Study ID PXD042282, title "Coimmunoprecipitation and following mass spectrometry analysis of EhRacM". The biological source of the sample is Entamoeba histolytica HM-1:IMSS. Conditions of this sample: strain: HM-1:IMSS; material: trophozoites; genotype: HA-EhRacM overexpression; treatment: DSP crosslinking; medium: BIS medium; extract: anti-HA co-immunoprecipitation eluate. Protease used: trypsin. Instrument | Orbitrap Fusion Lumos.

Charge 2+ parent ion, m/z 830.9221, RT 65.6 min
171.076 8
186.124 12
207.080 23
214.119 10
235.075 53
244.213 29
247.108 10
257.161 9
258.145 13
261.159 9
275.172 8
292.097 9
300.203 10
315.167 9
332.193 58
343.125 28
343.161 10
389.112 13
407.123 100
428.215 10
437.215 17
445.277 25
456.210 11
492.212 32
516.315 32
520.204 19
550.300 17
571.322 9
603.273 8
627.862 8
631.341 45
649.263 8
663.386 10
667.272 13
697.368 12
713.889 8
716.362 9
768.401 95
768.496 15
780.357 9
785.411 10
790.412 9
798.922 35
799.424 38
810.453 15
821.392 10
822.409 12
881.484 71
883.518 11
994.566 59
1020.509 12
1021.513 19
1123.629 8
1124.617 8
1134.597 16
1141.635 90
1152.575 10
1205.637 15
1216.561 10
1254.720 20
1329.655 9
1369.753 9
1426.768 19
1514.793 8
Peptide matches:
- M(ox)SGDIFLLHDAIGQK: 0.99
Elemental formula: C73H117N19O23S
Monoisotopic mass: 1659.8290 Da
Precursor error: +0.4 ppm
Backbone bonds with an ion: 12 of 14
Protein match: p-glycoprotein 6, putative (EHI_081130, B1N3U1)
Location: 172-186
Precursor neutral mass: 1659.830 Da
Residues the ladder does not order: M1-S2, Q14-K15
Assignments: 171.076 b2-CH4SO | 207.080 a2 | 235.075 b2 | 257.161 y2-H2O | 258.145 y2-NH3 | 261.159 int IF | 275.172 y2 | 292.097 b3 | 315.167 y3-NH3 | 332.193 y3 | 343.125 b4-CH4SO | 389.112 b4-H2O | 407.123 b4 | 437.215 int LHDA | 445.277 y4 | 456.210 b5-CH4SO | 492.212 a5 | 516.315 y5 | 520.204 b5 | 571.322 y10++ | 603.273 b6-CH4SO | 627.862 y11++ | 631.341 y6 | 649.263 b6-H2O | 667.272 b6 | 713.889 y13++ | 716.362 b7-CH4SO | 768.401 y7 | 780.357 b7 | 798.922 precursor-CH4SO++ | 799.424 precursor-CH4SO++ isotope | 822.409 precursor-NH3++ | 881.484 y8 | 994.566 y9 | 1123.629 y10-H2O | 1124.617 y10-NH3 | 1141.635 y10 | 1152.575 b11-CH4SO | 1216.561 b11 | 1254.720 y11 | 1329.655 b12 | 1369.753 y12 | 1426.768 y13